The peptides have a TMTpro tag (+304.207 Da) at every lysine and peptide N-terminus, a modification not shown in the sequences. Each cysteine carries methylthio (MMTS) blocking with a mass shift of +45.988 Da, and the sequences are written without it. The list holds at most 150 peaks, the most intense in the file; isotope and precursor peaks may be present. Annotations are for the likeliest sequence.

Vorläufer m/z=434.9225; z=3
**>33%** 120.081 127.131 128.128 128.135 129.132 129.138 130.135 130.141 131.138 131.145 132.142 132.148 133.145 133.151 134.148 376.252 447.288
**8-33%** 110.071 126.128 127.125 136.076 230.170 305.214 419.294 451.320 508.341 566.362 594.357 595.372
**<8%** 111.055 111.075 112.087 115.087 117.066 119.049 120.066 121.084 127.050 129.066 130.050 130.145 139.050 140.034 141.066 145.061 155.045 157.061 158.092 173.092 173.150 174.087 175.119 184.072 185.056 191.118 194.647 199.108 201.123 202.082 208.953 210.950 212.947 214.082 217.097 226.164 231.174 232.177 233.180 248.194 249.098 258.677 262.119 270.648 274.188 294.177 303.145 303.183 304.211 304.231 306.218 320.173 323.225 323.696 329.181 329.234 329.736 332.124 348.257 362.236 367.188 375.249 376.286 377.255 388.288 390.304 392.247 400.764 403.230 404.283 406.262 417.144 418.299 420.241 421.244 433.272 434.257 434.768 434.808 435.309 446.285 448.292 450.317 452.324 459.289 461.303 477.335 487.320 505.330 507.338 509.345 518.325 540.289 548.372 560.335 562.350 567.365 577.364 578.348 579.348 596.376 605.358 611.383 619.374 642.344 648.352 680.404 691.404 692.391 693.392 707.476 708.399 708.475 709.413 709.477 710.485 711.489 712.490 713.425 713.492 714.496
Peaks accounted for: 117.066 internal-SG-CO; 120.081 imm. F; 121.084 imm. F M+1; 126.128 tag reporter; 127.050 internal-SG-H2O; 127.125 tag reporter; 127.131 tag reporter; 128.128 tag reporter; 128.135 tag reporter; 129.132 tag reporter; 129.138 tag reporter; 130.135 tag reporter; 130.141 tag reporter; 130.145 tag reporter; 131.138 tag reporter; 131.145 tag reporter; 132.142 tag reporter; 132.148 tag reporter; 133.145 tag reporter; 133.151 tag reporter; 134.148 tag reporter; 145.061 internal-SG; 174.087 internal-NS-CO; 184.072 internal-NS-H2O; 202.082 internal-NS; 226.164 y1(2+); 262.119 internal-FN; 305.214 tag ion; 306.218 tag ion M+1; 348.257 a1; 376.252 b1; 377.255 b1 M+1; 419.294 a2; 447.288 b2; 448.292 b2 M+1; 451.320 y1; 452.324 y1 M+1; 508.341 y2; 509.345 y2 M+1; 566.362 a3; 567.365 a3 M+1; 577.364 y3-H2O; 578.348 y3-NH3; 579.348 y3-NH3 M+1; 594.357 b3; 595.372 y3; 596.376 y3 M+1; 680.404 a4; 691.404 y4-H2O; 692.391 y4-NH3; 693.392 y4-NH3 M+1; 708.399 b4; 709.413 y4
Best candidate: AAFNSGK - 95%
Intensity explained: 83%; Bond coverage: 6 of 6; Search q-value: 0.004; Source protein: Glyceraldehyde-3-phosphate dehydrogenase (GAPDH, P04406); Position in protein: 21-27; Precursor neutral mass: 1301.746 Da

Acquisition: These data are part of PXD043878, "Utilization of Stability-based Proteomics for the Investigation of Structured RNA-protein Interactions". The sample under study is from Homo sapiens. The sample: strain: LNCaP; material: nuclear lysate. Protease: trypsin. Instrument and fragmentation method: Orbitrap Exploris 480, HCD.